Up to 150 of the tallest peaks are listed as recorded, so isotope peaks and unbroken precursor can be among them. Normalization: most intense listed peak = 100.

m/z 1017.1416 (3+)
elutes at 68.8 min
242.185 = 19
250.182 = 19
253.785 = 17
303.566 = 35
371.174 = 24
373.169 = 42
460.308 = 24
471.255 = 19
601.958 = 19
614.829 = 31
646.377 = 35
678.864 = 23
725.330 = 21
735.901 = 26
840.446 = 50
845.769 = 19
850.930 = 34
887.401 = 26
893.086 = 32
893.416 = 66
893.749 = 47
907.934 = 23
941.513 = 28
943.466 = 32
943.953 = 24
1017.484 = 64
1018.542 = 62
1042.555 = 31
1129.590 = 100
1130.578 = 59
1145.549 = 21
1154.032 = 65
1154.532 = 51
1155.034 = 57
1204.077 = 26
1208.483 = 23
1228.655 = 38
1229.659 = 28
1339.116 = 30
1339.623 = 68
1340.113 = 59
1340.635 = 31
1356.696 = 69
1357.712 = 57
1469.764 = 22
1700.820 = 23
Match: VGDTPC[Propionamide]VGSGGYADN[Deamidated]DIGAVSTTGHGESILK
Reliability: 0.80
Observed mass: 3048.403 Da
Peak labels: 242.19 y2-H2O, 371.17 PC[Propionamide]V internal, 373.17 b4, 460.31 y4, 471.26 y9²⁺, 614.83 y12²⁺, 646.38 y6, 678.86 y14²⁺, 725.33 b7-H2O, 840.45 y8, 887.40 b9, 907.93 y18²⁺, 941.51 y9, 943.47 y19²⁺, 1042.56 y10, 1129.59 y11, 1145.55 y24-NH3²⁺, 1154.03 y24²⁺, 1154.53 y24²⁺ 13C, 1155.03 y24²⁺ 13C2, 1228.66 y12, 1229.66 y12 13C, 1339.12 y27²⁺, 1339.62 y27²⁺ 13C, 1340.11 y27²⁺ 13C2, 1356.70 y14, 1469.76 y15

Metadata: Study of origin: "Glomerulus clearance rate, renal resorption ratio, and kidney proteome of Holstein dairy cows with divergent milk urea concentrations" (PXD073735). The sample was taken from Bos taurus. Sample conditions: strain: German Holstein; material: kidney cortex and medulla; medium: total mixed ration, 15% crude protein. Enzyme used for proteolysis: trypsin. Instrument: Q Exactive HF.